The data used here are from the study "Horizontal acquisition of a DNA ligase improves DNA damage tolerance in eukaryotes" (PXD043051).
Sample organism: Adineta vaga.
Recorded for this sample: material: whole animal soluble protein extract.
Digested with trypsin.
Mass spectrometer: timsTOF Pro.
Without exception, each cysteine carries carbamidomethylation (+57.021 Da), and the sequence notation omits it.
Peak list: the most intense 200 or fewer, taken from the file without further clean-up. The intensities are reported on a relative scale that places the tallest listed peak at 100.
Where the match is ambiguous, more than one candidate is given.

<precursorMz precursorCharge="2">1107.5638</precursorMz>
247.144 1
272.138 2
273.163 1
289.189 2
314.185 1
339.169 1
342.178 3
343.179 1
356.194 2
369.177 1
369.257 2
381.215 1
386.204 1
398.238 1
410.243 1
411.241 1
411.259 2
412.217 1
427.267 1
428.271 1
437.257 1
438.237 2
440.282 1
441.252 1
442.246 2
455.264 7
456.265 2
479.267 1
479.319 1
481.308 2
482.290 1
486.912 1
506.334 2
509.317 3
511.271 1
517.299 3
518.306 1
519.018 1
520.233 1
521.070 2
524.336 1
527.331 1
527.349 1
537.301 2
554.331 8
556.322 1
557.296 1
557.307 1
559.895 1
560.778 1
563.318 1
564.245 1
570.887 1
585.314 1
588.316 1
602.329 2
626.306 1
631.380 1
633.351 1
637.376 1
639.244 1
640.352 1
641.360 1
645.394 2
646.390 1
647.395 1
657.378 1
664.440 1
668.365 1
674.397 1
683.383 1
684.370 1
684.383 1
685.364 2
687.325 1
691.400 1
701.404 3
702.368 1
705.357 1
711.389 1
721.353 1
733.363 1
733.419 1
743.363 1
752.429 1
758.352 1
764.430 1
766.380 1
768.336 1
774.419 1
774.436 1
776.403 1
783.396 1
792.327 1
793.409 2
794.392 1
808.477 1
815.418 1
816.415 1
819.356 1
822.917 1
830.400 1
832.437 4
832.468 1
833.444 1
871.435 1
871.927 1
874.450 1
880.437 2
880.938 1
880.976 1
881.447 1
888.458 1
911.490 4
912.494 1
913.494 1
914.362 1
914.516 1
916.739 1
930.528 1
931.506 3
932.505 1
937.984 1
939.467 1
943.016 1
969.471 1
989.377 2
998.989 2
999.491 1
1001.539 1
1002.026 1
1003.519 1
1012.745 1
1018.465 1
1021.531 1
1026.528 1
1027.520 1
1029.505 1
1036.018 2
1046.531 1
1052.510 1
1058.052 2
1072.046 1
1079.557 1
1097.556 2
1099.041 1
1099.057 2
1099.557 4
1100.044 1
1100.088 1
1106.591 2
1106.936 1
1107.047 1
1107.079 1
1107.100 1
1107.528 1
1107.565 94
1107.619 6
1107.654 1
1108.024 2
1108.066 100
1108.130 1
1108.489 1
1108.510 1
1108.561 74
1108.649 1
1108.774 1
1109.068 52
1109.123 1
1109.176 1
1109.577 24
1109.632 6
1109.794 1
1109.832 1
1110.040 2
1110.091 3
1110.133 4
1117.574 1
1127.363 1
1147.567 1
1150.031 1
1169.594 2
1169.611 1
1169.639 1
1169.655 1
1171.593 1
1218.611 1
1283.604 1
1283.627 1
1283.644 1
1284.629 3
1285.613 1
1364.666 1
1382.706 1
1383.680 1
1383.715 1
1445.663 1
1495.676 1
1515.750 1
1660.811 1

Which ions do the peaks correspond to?
m/z 289.189: y(3) +AAK
m/z 517.299: y(5) +LD
m/z 645.394: y(6) +K
m/z 774.436: y(7) +E
m/z 911.490: y(8) +H
m/z 1026.528: y(9) +D
m/z 1097.556: y(10) +A
m/z 1283.644: y(12) +DA
m/z 1382.706: y(13) +V
m/z 1660.811: y(15) +FM
m/z 880.437: y(16)++ +V
m/z 1029.505: y(19)++ +NAI
m/z 342.178: b(4)
m/z 455.264: b(5) +I
m/z 554.331: b(6) +V
m/z 701.404: b(7) +F
m/z 832.437: b(8) +M
m/z 931.506: b(9) +V
m/z 1046.531: b(10) +D
m/z 1117.574: b(11) +A
m/z 998.989: b(19)++
m/z 386.204: y(4)-H2O
m/z 1079.557: y(10)-H2O
m/z 1364.666: y(13)-H2O
m/z 871.435: y(16)-H2O++
m/z 437.257: b(5)-H2O
m/z 438.237: b(5)-NH3
m/z 537.301: b(6)-NH3
m/z 683.383: b(7)-H2O
m/z 684.370: b(7)-NH3
m/z 815.418: b(8)-NH3
m/z 1099.557: b(11)-H2O
m/z 1171.593: b(12)-NH3
m/z 1285.613: b(13)-H2O
m/z 314.185: a(4)
m/z 427.267: a(5)
m/z 1099.057: prec-NH3++
m/z 1107.565: prec++
m/z 398.238: VNAI internal
m/z 343.179: b(4) isotope
m/z 456.265: b(5) isotope
m/z 518.306: y(5) isotope
m/z 684.383: b(7)-H2O isotope
m/z 833.444: b(8) isotope
m/z 880.938: y(16)++ isotope
m/z 881.447: y(16)++ 2nd isotope
m/z 912.494: y(8) isotope
m/z 913.494: y(8) 2nd isotope
m/z 932.505: b(9) isotope
m/z 999.491: b(19)++ isotope
m/z 1383.715: y(13) isotope

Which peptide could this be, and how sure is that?
GVNAIVFMVDAADHEKLDAAK (99%)

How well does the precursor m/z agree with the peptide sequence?
Referenced to the computed m/z of 1107.5648, the error is -0.9 ppm.

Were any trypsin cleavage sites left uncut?
The peptide has 1, after K16.